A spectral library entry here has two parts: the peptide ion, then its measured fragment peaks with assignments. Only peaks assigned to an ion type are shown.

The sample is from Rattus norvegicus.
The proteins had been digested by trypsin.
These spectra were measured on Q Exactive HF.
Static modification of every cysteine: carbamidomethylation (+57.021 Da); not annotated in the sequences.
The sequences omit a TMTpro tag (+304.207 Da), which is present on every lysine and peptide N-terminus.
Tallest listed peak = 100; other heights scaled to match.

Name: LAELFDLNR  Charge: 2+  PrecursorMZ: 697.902
112.09 2 imm R-NH3
120.08 8 imm F
158.09 2 y1-NH3
175.12 12 y1
272.14 4 y2-NH3
289.16 2 y2
305.21 4 cleaved tag
376.19 2 int LFD
385.22 2 y3-NH3
390.30 3 a1
402.25 30 y3
418.30 7 b1
489.34 4 b2
500.25 2 y4-NH3
517.27 2 y4
618.38 12 b3
664.34 2 y5
731.46 10 b4
777.43 9 y6
878.53 3 b5
906.47 3 y7
977.51 11 y8
993.56 18 b6
1106.64 2 b7
1394.80 100 prec
How sure: 99%